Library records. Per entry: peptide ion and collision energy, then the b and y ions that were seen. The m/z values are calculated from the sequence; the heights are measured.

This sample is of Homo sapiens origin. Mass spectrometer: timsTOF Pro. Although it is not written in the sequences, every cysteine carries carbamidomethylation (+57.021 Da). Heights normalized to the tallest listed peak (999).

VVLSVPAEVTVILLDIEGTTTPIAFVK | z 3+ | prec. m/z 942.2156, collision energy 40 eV
199.144: 330 (b2), 246.181: 563 (y2), 312.228: 457 (b3),
393.250: 595 (y3), 399.260: 478 (b4), 464.287: 510 (y4),
489.287: 999 (y9++), 498.329: 755 (b5), 577.371: 393 (y5),
674.424: 755 (y6), 775.471: 531 (y7), 795.461: 244 (b8),
809.459: 584 (y15++), 876.519: 617 (y8), 894.529: 96 (b9),
915.535: 404 (y17++), 977.567: 340 (y9), 995.577: 648 (b10),
1015.593: 96 (y19++), 1034.588: 935 (y10), 1094.646: 478 (b11),
1163.631: 457 (y11), 1164.159: 149 (y22++), 1207.730: 202 (b12),
1213.693: 106 (y23++), 1276.715: 436 (y12), 1320.814: 436 (b13),
1391.742: 319 (y13), 1433.898: 213 (b14), 1504.826: 244 (y14),
1617.910: 244 (y15)

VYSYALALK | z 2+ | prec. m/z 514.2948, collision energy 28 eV
260.197: 482 (y2), 331.234: 736 (y3), 444.318: 648 (y4),
515.355: 491 (y5), 678.419: 999 (y6), 765.451: 263 (y7),
928.514: 166 (y8)

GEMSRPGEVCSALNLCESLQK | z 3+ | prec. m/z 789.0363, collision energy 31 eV
388.255: 350 (y3), 405.144: 90 (b4), 439.226: 689 (y7++),
472.219: 639 (b9++), 475.287: 450 (y4), 496.247: 420 (y8++),
552.234: 519 (b10++), 552.790: 809 (y9++), 561.245: 619 (b5),
588.308: 270 (y10++), 595.750: 360 (b11++), 604.330: 719 (y5),
631.269: 999 (b12++), 687.811: 470 (b13++), 744.832: 470 (b14++),
761.374: 579 (y13++), 764.361: 709 (y6), 801.374: 380 (b15++),
844.362: 669 (b8), 877.445: 430 (y7), 943.430: 509 (b9),
945.911: 210 (b17++), 989.427: 430 (b18++), 991.488: 819 (y8),
1024.499: 90 (y18++), 1045.969: 240 (b19++), 1090.019: 200 (y19++),
1103.461: 699 (b10), 1104.572: 260 (y9), 1109.998: 430 (b20++),
1175.609: 200 (y10), 1190.493: 529 (b11), 1261.530: 310 (b12),
1262.641: 440 (y11), 1374.614: 290 (b13), 1422.672: 220 (y12),
1488.657: 90 (b14)

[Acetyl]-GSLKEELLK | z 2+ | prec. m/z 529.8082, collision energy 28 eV
373.281: 410 (y3), 502.324: 221 (y4), 557.293: 778 (b5),
631.366: 589 (y5), 686.336: 242 (b6), 759.461: 999 (y6),
799.420: 473 (b7), 912.504: 379 (b8), 959.577: 431 (y8)